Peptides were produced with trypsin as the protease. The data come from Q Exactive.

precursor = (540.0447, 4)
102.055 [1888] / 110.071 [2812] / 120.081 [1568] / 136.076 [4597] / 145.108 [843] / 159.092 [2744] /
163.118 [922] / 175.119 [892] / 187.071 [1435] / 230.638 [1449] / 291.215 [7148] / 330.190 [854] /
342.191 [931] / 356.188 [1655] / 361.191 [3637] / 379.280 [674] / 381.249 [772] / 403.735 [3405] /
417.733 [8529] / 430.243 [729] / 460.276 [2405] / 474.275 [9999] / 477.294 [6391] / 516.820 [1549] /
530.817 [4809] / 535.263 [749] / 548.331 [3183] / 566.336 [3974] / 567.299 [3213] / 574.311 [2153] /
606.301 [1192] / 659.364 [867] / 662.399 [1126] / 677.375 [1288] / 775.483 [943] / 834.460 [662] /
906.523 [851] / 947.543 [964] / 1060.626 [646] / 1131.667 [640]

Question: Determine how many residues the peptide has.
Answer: The peptide has 17 residues.

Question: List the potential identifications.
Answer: [+144.1021]-DLGHPGLLLAYGEEAWK[+144.1021]
Certainty: very high

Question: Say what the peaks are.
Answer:
ion	m/z
b8^2	474.275
b7^2	417.733
y1	291.215
y2	477.294
b9^2	530.817
immonium Y	136.076
b10^2	566.336
b6^2	361.191
b4	567.299
y3	548.331
immonium H	110.071
immonium W	159.092
immonium E	102.055
y2-NH3^2	230.638
GE internal	187.071
y4	677.375
b8	947.543
y4-H2O	659.364
cleaved tag	145.108
PGLL internal	381.249
b3	430.243
b7	834.460
b9	1060.626
b10	1131.667

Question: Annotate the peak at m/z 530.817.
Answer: mz=530.817; ion=b9^2; description=the first 9 residues (DLGHPGLLL), charge 2+

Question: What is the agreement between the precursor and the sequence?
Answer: m/z calculated: 540.0450. Resulting error: -0.6 ppm.

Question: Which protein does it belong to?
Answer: Ciliary microtubule inner protein 2A (Cimip2a, Q9D4K5), residues 147 to 163.

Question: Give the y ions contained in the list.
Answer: y1, y2, y3 and y4.